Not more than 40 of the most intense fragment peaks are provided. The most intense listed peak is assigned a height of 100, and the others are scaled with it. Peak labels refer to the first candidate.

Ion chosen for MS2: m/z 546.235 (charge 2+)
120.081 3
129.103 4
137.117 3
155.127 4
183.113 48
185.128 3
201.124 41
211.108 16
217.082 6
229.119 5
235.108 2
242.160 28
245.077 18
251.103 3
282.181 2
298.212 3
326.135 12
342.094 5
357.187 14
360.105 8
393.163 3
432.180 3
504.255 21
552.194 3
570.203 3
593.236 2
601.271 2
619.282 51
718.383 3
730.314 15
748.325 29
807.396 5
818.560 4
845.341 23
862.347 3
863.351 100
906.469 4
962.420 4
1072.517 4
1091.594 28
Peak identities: 155.127 -> y1, 242.160 -> y2, 357.187 -> y3, 504.255 -> y4, 619.282 -> y5, 748.325 -> y6, 863.351 -> y7, 432.180 -> y7(2+), 962.420 -> y8, 229.119 -> b2, 137.117 -> y1-H2O, 601.271 -> y5-H2O, 730.314 -> y6-H2O, 845.341 -> y7-H2O, 211.108 -> b2-H2O, 326.135 -> b3-H2O, 570.203 -> b5-H2O, 201.124 -> a2, 217.082 -> int DE-CO, 245.077 -> int DE, 342.094 -> int DED-H2O, 360.105 -> int DED, 120.081 -> imm. F
Possible sequences: {"EVDEDFDSK[+8.0142]": "very high, 99%"}
Theoretical neutral mass: 1090.4546 Da
Share of listed intensity explained: 77%
Bond coverage: 8 of 8
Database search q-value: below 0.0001
Species: Homo sapiens
Precursor neutral mass: 1090.455 Da

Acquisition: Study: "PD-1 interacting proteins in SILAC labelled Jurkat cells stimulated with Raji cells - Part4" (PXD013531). This sample is of Homo sapiens origin. Sample conditions: strain: Jurkat T cells with heavy-labelled Raji B cells; material: PD-1-OST affinity-purified complexes from cell lysate; extract: Strep-Tactin affinity purification. Enzymatic digestion was performed using trypsin. Spectra from Orbitrap Fusion Lumos. The software merged each recognised isotope cluster into one peak at charge 1.